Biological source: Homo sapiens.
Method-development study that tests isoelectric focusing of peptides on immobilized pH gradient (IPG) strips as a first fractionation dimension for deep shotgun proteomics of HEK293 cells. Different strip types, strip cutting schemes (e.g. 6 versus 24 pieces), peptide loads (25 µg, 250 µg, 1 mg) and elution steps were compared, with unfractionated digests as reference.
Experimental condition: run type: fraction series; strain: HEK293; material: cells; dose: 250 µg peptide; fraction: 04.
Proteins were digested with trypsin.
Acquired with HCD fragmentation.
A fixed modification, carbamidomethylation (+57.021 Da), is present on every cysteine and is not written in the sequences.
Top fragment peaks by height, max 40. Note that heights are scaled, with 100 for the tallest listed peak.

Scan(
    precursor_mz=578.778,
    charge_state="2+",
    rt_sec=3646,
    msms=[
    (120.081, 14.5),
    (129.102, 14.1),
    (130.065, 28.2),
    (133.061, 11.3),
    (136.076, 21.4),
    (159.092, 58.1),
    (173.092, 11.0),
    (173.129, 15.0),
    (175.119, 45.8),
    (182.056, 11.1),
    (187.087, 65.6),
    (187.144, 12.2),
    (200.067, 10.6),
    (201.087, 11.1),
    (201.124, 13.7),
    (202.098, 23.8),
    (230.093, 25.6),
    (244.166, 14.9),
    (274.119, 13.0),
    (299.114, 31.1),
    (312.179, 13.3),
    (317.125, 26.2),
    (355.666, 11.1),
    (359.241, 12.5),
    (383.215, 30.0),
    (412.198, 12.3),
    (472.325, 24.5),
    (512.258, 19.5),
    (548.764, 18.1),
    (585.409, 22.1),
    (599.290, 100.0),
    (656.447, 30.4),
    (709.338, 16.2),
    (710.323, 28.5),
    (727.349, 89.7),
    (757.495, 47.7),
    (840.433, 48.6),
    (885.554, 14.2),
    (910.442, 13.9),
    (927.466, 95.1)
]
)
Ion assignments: 175.119: y1 +R | 312.179: y2 +H | 383.215: y3 +A | 512.258: y4 +E | 599.290: y5 +S | 727.349: y6 +Q | 840.433: y7 +L | 927.466: y8 +S | 230.093: b1 +[Carbamyl]-W | 317.125: b2 +S | 709.338: y6-H2O | 710.323: y6-NH3 | 355.666: y6-NH3 2+ | 910.442: y8-NH3 | 299.114: b2-H2O | 412.198: b3-H2O | 202.098: a1 | 173.092: internal-EA-CO | 173.129: internal-SL-CO | 201.087: internal-EA | 201.124: internal-SL | 159.092: immonium W
Possible sequences:
  [Carbamyl]-WSLQSEAHR: 99%
Mods: carbamylation on the N-terminus
Elemental formula: C49H73N17O16
Intensity explained: 66%
Bonds covered: 8 of 8
Protein match: Fascin (FSCN1, Q16658)
Order not fixed by the main ion series: none